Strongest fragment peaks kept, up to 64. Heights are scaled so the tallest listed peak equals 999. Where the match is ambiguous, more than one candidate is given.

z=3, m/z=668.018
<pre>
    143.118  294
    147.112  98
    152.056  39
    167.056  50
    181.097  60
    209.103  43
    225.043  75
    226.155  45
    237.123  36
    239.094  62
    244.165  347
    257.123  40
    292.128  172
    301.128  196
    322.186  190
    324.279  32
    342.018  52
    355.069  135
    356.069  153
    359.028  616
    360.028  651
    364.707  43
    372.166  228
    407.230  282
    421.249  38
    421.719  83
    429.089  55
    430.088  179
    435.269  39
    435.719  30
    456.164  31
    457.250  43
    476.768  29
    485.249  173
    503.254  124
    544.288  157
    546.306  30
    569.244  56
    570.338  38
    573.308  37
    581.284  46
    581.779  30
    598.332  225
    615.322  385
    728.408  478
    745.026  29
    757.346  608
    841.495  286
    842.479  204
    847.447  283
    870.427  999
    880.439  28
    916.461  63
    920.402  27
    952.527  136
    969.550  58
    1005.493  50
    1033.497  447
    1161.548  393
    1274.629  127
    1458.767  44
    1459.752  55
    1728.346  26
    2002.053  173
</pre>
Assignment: GLDERGEIYQLLAHYPK
Conf.: 99%
Competing matches: none found
Formula: C91H140N24O27
Intensity explained: 63%
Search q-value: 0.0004
From protein: Transcription initiation factor TFIID subunit 5 (CELE_K09E9.3, A0A5E4LZ74)
Location: 131-147
Taxon: Caenorhabditis elegans
Observed mass: 2001.032 Da
Stretches of unproven order: G1-L2, D3-E7
Peak assignments:
<pre>
    143.118  294 <a(2)>
    147.112  98 <y(1)>
    152.056  39 <unknown>
    167.056  50 <unknown>
    181.097  60 <unknown>
    209.103  43 <AH internal>
    225.043  75 <unknown>
    226.155  45 <y(2)-H2O>
    237.123  36 <unknown>
    239.094  62 <unknown>
    244.165  347 <y(2)>
    257.123  40 <unknown>
    292.128  172 <YQ internal>
    301.128  196 <HY internal>
    322.186  190 <LAH internal>
    324.279  32 <unknown>
    342.018  52 <unknown>
    355.069  135 <unknown>
    356.069  153 <unknown>
    359.028  616 <unknown>
    360.028  651 <unknown>
    364.707  43 <y(6)²⁺>
    372.166  228 <AHY internal>
    407.230  282 <y(3)>
    421.249  38 <y(7)²⁺>
    421.719  83 <unknown>
    429.089  55 <unknown>
    430.088  179 <unknown>
    435.269  39 <LLAH internal>
    435.719  30 <b(8)²⁺>
    456.164  31 <unknown>
    457.250  43 <unknown>
    476.768  29 <y(8)-NH3²⁺>
    485.249  173 <LAHY internal>
    503.254  124 <unknown>
    544.288  157 <y(4)>
    546.306  30 <unknown>
    569.244  56 <unknown>
    570.338  38 <unknown>
    573.308  37 <unknown>
    581.284  46 <b(10)²⁺>
    581.779  30 <unknown>
    598.332  225 <unknown>
    615.322  385 <y(5)>
    728.408  478 <y(6)>
    745.026  29 <unknown>
    757.346  608 <b(7)>
    841.495  286 <y(7)>
    842.479  204 <unknown>
    847.447  283 <unknown>
    870.427  999 <b(8)>
    880.439  28 <unknown>
    916.461  63 <y(15)²⁺>
    920.402  27 <unknown>
    952.527  136 <y(8)-NH3>
    969.550  58 <y(8)>
    1005.493  50 <a(9)>
    1033.497  447 <b(9)>
    1161.548  393 <b(10)>
    1274.629  127 <b(11)>
    1458.767  44 <b(13)>
    1459.752  55 <unknown>
    1728.346  26 <unknown>
    2002.053  173 <unknown>
</pre>

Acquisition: Sample organism: Caenorhabditis elegans. Recorded for this sample: material: whole worm lysate, RNA bait pulldown; time: gravid adult; medium: NGM plates with E. coli HB101. Digest: trypsin. The instrument used was Q Exactive. Fragment m/z values are singly charged equivalents where a charge could be assigned, and as recorded otherwise.